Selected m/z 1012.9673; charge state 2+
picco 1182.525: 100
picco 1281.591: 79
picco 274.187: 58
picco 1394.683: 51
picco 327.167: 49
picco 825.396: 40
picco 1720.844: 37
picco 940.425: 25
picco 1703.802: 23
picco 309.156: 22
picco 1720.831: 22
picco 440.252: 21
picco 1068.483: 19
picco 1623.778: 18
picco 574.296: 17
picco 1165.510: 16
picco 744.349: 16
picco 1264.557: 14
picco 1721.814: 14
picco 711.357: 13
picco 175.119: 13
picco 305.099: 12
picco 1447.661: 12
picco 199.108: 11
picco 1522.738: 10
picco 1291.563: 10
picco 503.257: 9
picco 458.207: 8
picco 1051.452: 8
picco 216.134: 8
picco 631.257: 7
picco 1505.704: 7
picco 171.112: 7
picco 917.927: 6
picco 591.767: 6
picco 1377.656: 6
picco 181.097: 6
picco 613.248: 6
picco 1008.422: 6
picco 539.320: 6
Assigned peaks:
* 171.11 = internal PT-CO
* 175.12 = y1
* 181.10 = internal PT-H2O
* 199.11 = internal PT
* 274.19 = y2
* 305.10 = b2
* 309.16 = internal PTQ-H2O
* 327.17 = internal PTQ
* 440.25 = internal PTQL
* 458.21 = internal MPTQ
* 503.26 = y4
* 539.32 = internal PTQLV
* 574.30 = y5
* 591.77 = y10^2+
* 613.25 = b5-H2O
* 631.26 = b5
* 711.36 = y6
* 744.35 = b6
* 825.40 = y7
* 917.93 = y16-NH3^2+
* 940.43 = y8
* 1051.45 = y9-NH3
* 1068.48 = y9
* 1165.51 = y10-NH3
* 1182.53 = y10
* 1264.56 = y11-NH3
* 1281.59 = y11
* 1377.66 = y12-NH3
* 1394.68 = y12
* 1505.70 = y13-NH3
* 1522.74 = y13
* 1623.78 = y14
* 1703.80 = y15-NH3
* 1720.83 = y15
Proposed sequence: [Acetyl]-MMPTQLVNQDNHANDVR (high)
Modifications: acetylation on the N-terminus
Calculated mass: 2023.9204 Da
Matched intensity: 90%
Bond coverage: 14 of 16
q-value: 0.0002
Precursor neutral mass: 2023.920 Da
Order not fixed by the main ion series: M1-M2, N14-D15

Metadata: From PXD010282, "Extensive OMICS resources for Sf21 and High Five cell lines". The study covers Spodoptera frugiperda and Trichoplusia ni. Digestion protease: trypsin. Fragment m/z values are singly charged equivalents where a charge could be assigned, and as recorded otherwise.